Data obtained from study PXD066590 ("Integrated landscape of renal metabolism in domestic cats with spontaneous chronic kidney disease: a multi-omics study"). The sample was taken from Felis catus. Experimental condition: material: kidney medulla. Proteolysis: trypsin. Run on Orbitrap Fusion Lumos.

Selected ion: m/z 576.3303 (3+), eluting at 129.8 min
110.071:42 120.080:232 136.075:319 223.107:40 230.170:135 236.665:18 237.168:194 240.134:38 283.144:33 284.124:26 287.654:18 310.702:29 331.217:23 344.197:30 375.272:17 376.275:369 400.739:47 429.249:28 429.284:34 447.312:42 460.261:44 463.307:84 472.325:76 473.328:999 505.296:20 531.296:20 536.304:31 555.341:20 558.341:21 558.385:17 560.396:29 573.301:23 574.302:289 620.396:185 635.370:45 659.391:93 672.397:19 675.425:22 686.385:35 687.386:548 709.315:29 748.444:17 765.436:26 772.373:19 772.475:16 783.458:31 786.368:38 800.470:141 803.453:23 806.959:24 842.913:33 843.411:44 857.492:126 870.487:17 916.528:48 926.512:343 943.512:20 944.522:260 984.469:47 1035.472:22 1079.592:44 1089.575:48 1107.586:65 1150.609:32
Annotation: 473.328 = y2 | 687.386 = b4 | 376.275 = y1 | 926.512 = b7-H2O | 136.075 = imm(Y) | 574.302 = b3 | 944.522 = b7 | 120.080 = imm(F) | 237.168 = y2++ | 620.396 = y3 | 800.470 = b5 | 230.170 = cleaved tag | 857.492 = b6 | 659.391 = a4 | 1107.586 = b8 | 1089.575 = b8-H2O | 916.528 = a7 | 460.261 = b2 | 1079.592 = a8 | 783.458 = y4 | 310.702 = y3++ | 331.217 = b1 | 870.487 = y5 | 772.475 = a5
Top candidate: [+229.1629]-TENLLGSYFPK[+229.1629] 99%
Chemical formula: C75[13C]8H129N15[15N]2O22 | Calculated monoisotopic mass: 1725.9707 Da | Share of listed intensity explained: 79% | Cleavages seen: 10 of 10 | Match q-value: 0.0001 | Source protein: Proteasome activator complex subunit 1 (PSME1, A0ABI7ZZE2) | Position in protein: 25-35 | Protein's organism: Felis catus | Observed mass: 1725.969 Da | Residues the ladder does not order: none